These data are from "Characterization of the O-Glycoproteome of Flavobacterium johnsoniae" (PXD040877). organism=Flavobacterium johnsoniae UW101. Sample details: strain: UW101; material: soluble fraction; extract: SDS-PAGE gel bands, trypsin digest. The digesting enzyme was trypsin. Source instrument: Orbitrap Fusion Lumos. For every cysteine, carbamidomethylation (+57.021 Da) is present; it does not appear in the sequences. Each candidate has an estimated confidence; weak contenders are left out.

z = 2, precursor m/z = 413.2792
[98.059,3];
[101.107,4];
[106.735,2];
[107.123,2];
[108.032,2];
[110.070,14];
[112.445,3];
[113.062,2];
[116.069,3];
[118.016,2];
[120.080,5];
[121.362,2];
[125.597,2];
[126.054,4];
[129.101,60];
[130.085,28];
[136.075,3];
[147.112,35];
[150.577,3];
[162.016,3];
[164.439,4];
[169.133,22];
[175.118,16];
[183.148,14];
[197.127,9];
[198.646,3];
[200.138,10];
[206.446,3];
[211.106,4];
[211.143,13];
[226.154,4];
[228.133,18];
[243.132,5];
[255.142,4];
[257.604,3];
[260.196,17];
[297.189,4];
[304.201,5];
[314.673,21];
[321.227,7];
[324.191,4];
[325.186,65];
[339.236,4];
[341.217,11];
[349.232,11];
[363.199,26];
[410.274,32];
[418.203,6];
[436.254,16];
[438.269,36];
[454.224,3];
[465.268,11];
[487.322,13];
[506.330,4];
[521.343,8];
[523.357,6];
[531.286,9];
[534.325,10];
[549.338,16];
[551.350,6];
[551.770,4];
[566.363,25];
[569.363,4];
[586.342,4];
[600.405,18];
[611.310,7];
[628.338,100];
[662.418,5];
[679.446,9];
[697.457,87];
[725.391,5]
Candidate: KPLNILK (prob. 0.98)
Modified residues: none
Precursor error: -5.5 ppm
Matched intensity: 51%
Bond coverage: 5 of 6
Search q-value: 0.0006
Protein: Beta sliding clamp (Fjoh_2720, A5FGC6)
Annotation: [(101.107, "a1"), (129.101, "y1-H2O"), (130.085, "y1-NH3"), (147.112, "y1"), (226.154, "b2"), (260.196, "y2"), (321.227, "b3-H2O"), (325.186, "int. PLN"), (339.236, "b3"), (341.217, "int. LNI"), (349.232, "y6 2+"), (436.254, "b4-NH3"), (438.269, "int. PLNI"), (487.322, "y4"), (549.338, "b5-NH3"), (551.350, "int. PLNIL"), (566.363, "b5"), (600.405, "y5"), (662.418, "b6-NH3"), (679.446, "b6"), (697.457, "y6")]
Likely co-fragmented peptide: VPPLNER [z=2] - y1 175.118, b2 197.127, y3 418.203, y4 531.286, y5 628.338, y6 725.391